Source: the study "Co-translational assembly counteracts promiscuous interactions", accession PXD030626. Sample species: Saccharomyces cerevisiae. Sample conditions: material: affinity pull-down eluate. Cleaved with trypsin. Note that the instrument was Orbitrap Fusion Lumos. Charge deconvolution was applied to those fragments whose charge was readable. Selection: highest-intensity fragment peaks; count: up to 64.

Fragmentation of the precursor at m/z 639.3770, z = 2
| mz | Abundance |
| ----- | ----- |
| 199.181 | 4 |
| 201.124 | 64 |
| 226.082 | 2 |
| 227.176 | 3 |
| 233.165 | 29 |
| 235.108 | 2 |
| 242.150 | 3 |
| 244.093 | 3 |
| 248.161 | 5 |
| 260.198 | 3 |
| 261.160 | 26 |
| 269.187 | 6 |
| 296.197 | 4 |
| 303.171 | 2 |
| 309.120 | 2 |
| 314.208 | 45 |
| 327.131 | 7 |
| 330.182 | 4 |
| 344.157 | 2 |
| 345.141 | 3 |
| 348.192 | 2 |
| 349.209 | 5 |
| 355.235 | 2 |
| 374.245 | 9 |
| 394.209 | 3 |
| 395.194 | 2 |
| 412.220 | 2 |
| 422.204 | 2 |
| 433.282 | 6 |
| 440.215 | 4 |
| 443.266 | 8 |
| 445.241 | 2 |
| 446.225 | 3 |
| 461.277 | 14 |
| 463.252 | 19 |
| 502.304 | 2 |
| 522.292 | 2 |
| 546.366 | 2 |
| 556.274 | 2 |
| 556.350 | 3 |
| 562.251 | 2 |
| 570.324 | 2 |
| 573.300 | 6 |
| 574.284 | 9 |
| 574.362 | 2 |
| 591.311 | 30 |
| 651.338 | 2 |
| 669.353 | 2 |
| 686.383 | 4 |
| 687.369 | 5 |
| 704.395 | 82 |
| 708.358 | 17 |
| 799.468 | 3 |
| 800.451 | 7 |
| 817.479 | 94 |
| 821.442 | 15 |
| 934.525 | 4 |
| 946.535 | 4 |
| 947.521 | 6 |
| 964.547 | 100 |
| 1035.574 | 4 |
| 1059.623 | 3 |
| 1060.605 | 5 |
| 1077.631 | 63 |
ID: SILFIIQNTTK (prob. 99%)
Modified residues: none
Calculated monoisotopic mass: 1276.7391 Da
Share of listed intensity explained: 87%
Backbone bonds with an ion: 8 of 10
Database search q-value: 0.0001
Protein match: ARF guanine-nucleotide exchange factor 2 (GEA2, P39993)
Residues: 391-401
Species: Saccharomyces cerevisiae
Measured neutral mass: 1276.739 Da
What each peak is:
248.161 → y2
349.209 → y3
463.252 → y4
591.311 → y5
704.395 → y6
817.479 → y7
964.547 → y8
1077.631 → y9
201.124 → b2
314.208 → b3
461.277 → b4
574.362 → b5
445.241 → y4-H2O
446.225 → y4-NH3
573.300 → y5-H2O
574.284 → y5-NH3
686.383 → y6-H2O
687.369 → y6-NH3
799.468 → y7-H2O
800.451 → y7-NH3
946.535 → y8-H2O
947.521 → y8-NH3
1059.623 → y9-H2O
1060.605 → y9-NH3
296.197 → b3-H2O
443.266 → b4-H2O
556.350 → b5-H2O
433.282 → a4
546.366 → a5
199.181 → int IL-CO
227.176 → int IL
233.165 → int LF-CO
242.150 → int IQ
261.160 → int LF
344.157 → int QNT
355.235 → int IIQ
374.245 → int ILF
502.304 → int FIIQ